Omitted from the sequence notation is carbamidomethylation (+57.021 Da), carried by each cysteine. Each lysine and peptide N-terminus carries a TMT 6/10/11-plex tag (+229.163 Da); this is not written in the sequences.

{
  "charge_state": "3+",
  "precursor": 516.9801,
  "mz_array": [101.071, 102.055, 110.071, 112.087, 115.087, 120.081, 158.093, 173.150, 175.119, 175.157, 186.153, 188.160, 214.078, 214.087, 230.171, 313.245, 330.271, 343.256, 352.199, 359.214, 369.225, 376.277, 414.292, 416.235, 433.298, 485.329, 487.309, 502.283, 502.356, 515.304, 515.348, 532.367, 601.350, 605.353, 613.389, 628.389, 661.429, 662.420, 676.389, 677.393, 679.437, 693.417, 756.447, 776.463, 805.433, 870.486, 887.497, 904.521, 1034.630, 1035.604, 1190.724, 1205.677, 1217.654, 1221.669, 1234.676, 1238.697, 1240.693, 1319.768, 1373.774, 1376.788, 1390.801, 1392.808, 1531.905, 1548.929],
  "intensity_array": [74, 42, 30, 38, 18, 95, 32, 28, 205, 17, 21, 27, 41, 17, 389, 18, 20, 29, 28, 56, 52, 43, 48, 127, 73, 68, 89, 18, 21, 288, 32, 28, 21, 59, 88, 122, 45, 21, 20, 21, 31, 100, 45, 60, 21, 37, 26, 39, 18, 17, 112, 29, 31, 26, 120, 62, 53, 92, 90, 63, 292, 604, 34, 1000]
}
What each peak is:
mz,ion
175.12,y1
1034.63,y6
1190.72,y8
359.21,b1
416.24,b2
515.30,b3
628.39,b4
756.45,b5
870.49,b6
158.09,y1-NH3
515.35,y2-NH3
662.42,y3-NH3
776.46,y4-NH3
904.52,y5-NH3
487.31,a3
1548.93,precursor
101.07,imm. Q
102.06,imm. E
112.09,imm. R-NH3
120.08,imm. F
230.17,intact tag
Candidate: EGVIQNFKR (99%)
PTMs: only the fixed ones | Formula: C64[13C]8H119N17[15N]2O18 | Monoisotopic mass: 1547.9190 Da | Precursor error: -0.3 ppm | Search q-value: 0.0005 | From protein: Afadin (AFDN, P55196) | Protein positions: 151-159 | Species: Homo sapiens | Order not fixed by the main ion series: F7-K8

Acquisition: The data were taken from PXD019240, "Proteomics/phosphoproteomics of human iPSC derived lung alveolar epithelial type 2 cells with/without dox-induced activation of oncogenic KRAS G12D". Organism: Homo sapiens. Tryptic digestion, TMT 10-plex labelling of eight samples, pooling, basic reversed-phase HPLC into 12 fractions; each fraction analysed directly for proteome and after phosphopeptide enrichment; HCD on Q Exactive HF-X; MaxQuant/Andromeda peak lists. Recorded for this sample: strain: iPSC line with NKX2-1 GFP and SFTPC tdTomato reporters; material: iPSC-derived alveolar epithelial type 2 cells; genotype: doxycycline-inducible KRAS G12D in AAVS1; extract: whole proteome; tmt mix: doxycycline vs vehicle. Digestion enzyme: trypsin. Instrument for these spectra: Q Exactive HF-X. These are deconvoluted peaks, so an ion of higher charge, the precursor included, can appear at its 1+ m/z.